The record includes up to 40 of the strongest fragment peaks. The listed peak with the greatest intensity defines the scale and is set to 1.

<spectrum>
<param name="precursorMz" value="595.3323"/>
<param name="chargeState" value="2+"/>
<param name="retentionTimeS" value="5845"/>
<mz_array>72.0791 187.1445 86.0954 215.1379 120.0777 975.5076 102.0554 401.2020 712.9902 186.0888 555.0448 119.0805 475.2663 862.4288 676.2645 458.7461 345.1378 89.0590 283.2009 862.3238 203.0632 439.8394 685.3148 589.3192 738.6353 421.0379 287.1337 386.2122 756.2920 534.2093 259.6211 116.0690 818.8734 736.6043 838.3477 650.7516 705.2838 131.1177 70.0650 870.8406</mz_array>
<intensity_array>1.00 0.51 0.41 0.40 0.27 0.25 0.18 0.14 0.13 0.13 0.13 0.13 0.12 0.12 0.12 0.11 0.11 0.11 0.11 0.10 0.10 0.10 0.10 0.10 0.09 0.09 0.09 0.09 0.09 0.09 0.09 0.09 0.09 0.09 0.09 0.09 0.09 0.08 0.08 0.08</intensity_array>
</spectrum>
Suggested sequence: unassigned
Measured neutral mass: 1188.650 Da

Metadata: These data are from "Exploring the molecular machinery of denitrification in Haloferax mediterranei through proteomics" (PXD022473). The sample was obtained from Haloferax mediterranei ATCC 33500. Sample conditions: strain: R-4 (ATCC 33500); material: membrane fraction (detergent micelles); genotype: wild type; treatment: anaerobic with 50 mM nitrate (denitrifying); time: 6 days anaerobic incubation; medium: 20% salt water with 0.5% yeast extract; extract: Triton X-100 solubilised membrane proteins; method: reversed-phase peptide LC, positive ESI QTOF, Auto MS/MS. The protease used was trypsin. The peptide ions were fragmented by CID.